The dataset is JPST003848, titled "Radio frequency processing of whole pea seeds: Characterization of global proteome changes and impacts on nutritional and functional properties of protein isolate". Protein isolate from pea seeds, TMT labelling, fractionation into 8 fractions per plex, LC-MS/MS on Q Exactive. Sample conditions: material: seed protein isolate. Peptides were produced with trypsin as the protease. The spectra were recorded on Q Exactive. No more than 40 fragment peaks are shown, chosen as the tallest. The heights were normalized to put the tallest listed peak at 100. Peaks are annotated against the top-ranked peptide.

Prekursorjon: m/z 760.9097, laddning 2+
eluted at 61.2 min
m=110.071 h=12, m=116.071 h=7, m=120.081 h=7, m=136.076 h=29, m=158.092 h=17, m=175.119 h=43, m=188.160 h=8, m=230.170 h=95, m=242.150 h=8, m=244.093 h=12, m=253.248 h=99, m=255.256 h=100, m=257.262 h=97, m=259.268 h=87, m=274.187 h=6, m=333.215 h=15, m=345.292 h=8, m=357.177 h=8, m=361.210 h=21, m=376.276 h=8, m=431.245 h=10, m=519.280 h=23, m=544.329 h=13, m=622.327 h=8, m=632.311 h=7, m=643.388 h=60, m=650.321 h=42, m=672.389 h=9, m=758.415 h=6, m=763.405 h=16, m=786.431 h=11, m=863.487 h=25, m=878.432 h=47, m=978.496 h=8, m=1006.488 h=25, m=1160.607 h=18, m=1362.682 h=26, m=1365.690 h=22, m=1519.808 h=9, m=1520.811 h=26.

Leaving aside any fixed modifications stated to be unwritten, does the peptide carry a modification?
Yes. Present: a TMT 6/10/11-plex tag on the N-terminus.

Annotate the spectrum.
175.119 [y1]; 274.187 [y2]; 643.388 [y5]; 758.415 [y6]; 1160.607 [y10]; 361.210 [b1]; 519.280 [b3]; 650.321 [b4]; 763.405 [b5]; 878.432 [b6]; 1006.488 [b7]; 158.092 [y1-NH3]; 632.311 [b4-H2O]; 333.215 [a1]; 622.327 [a4]; 978.496 [a7]; 1520.811 [precursor]; 357.177 [int(IDQ)]; 230.170 [intact tag]

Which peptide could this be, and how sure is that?
[TMT6plex]-MASMIDQLQVR
Estimated probability: 99%

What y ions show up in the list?
y1, y2, y5, y6 and y10.

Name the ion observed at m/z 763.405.
The peak at m/z 763.405 is assigned to b5, which represents the first 5 residues (MASMI), charge 1+.

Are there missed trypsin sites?
The peptide contains none.